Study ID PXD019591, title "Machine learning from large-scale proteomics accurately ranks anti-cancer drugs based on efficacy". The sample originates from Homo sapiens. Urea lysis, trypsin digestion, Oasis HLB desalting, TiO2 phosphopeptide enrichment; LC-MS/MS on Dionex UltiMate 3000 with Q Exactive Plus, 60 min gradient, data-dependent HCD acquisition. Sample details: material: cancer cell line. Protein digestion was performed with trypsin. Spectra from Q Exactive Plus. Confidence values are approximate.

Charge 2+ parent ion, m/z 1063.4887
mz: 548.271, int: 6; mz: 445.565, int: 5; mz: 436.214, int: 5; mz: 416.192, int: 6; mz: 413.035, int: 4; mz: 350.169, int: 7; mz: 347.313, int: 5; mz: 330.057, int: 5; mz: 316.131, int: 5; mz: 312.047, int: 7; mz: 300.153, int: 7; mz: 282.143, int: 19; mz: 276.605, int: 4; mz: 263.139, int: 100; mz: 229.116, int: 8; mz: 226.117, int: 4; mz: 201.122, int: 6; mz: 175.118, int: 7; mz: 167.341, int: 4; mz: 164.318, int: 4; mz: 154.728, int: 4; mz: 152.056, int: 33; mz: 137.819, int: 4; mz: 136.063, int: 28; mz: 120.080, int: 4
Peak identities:
263.14  y2
350.17  y3
548.27  y5
229.12  b2
300.15  b3
282.14  b3-H2O
201.12  a2
120.08  imm F
Top hit: EVAATEEDVTRLPS(ph)PTSPF (60%); else EVAATEEDVT(ph)RLPSPTSPF (10%)
Neutral mass: 2124.963 Da